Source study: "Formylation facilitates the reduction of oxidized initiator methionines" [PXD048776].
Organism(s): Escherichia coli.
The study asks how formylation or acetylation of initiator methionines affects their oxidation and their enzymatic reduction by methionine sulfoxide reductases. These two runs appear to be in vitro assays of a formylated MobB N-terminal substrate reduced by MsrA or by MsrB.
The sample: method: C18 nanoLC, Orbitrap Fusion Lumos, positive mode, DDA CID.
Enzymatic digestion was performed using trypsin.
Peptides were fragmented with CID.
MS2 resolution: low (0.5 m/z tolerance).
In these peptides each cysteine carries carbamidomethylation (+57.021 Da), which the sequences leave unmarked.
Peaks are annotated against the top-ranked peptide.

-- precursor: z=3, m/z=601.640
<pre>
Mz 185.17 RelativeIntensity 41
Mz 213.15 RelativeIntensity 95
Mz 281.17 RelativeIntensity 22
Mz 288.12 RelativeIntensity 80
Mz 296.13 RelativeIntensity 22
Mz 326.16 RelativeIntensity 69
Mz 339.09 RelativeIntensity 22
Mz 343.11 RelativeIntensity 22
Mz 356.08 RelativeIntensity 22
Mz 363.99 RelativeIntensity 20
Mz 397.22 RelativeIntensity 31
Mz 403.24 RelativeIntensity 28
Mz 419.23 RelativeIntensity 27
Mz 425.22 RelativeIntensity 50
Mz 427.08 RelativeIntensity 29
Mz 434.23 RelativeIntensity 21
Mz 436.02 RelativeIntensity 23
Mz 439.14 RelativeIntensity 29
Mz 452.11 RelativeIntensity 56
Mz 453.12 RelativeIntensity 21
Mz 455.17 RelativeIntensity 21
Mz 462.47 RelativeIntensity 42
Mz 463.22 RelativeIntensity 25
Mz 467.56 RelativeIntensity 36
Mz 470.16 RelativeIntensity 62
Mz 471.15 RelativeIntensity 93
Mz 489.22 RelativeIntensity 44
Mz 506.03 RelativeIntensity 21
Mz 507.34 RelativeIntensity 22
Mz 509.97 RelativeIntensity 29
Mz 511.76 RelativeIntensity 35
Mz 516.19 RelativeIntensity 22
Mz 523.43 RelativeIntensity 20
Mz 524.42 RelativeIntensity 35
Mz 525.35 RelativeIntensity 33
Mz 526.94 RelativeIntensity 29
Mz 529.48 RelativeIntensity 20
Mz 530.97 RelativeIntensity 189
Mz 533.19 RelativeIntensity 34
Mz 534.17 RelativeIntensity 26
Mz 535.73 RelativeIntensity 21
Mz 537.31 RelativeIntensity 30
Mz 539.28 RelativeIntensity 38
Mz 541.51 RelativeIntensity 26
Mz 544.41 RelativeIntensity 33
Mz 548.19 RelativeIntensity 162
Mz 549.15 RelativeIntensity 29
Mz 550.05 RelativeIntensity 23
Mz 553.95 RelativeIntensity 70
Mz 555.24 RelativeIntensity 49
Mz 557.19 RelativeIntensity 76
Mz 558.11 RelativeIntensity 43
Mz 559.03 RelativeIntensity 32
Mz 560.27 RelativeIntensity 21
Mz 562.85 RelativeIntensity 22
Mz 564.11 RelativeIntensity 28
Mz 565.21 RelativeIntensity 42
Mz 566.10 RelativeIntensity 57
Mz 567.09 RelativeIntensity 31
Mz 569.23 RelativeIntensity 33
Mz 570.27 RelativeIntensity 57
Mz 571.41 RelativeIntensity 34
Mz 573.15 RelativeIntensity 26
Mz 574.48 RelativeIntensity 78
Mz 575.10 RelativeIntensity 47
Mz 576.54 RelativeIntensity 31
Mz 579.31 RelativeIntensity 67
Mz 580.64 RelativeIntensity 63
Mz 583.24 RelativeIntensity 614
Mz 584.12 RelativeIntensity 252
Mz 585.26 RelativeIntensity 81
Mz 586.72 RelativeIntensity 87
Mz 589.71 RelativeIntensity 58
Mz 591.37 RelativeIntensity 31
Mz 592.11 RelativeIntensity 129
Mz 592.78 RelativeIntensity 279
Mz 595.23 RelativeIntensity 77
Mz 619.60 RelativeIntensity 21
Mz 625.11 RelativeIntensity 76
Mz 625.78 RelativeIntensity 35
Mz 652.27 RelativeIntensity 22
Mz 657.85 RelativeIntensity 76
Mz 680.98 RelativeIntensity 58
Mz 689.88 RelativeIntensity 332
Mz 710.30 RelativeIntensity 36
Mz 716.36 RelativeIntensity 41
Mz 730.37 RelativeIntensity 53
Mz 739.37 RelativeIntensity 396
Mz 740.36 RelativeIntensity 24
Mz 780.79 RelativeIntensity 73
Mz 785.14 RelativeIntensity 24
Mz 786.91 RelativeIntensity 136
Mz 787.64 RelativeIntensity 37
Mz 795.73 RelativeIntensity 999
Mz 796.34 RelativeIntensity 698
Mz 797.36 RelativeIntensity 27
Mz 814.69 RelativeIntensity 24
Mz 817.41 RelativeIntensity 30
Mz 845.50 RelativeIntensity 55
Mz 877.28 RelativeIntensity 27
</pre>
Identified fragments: y15 2+ = 795.73; y14 2+ = 739.37; y13 2+ = 689.88; y15 3+ or y10 2+ = 530.97; y15-H2O 2+ = 786.91; b2 = 213.15; y5-H2O = 471.15; b3 = 326.16; b4 = 425.22; y5 = 489.22; y6 = 652.27
ID: IVLVETSHTGNM[Dioxidation]GSVAR
ID confidence: probable
Modified residues: dioxidation on M12 | Elemental formula: C74H127N23O27S | Explained intensity: 31% | Backbone bonds with an ion: 5 of 16 | Precursor neutral mass: 1801.898 Da